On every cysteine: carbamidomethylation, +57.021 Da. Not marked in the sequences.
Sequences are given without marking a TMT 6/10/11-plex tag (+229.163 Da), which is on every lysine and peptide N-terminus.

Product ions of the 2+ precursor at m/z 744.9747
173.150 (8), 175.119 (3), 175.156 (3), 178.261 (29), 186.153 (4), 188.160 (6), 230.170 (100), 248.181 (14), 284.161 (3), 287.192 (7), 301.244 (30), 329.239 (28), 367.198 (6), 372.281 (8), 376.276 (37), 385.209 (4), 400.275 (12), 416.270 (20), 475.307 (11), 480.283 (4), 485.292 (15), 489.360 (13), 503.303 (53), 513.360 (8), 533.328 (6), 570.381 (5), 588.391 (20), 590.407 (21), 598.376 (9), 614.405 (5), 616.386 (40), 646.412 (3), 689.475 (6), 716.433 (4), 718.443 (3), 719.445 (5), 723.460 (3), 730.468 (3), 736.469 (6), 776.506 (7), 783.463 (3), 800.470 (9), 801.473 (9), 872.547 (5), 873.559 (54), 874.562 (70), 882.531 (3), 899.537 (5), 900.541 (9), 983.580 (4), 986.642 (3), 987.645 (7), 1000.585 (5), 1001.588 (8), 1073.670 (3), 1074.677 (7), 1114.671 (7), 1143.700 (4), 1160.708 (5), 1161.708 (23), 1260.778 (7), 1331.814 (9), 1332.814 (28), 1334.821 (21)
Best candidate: VSSLPSVTLK
Probability correct: 0.99
Modifications: only the fixed ones
Calculated monoisotopic mass: 1487.9329 Da
Share of listed intensity explained: 58%
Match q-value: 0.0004
Protein's organism: Cricetulus griseus
Order taken from the database: none
Peak identities:
mz,ion
376.276,y1
489.360,y2
590.407,y3
689.475,y4
776.506,y5
873.559,y6
986.642,y7
1073.670,y8
1160.708,y9
329.239,b1
416.270,b2
503.303,b3
616.386,b4
800.470,b6
899.537,b7
1000.585,b8
485.292,b3-H2O
598.376,b4-H2O
301.244,a1
475.307,a3
588.391,a4
284.161,PSV internal
385.209,SSLP internal
230.170,tag ion
801.473,b6 isotope

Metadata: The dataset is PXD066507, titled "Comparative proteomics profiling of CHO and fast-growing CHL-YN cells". organism=Cricetulus griseus. Sample conditions: tmt channels: CHO-K1-IgG cells, CHL-YN-IgG cells, lung tissue (triplicates); fraction: 23. Digested with trypsin. For these measurements the instrument was Orbitrap Fusion Lumos and fragmentation was done by HCD.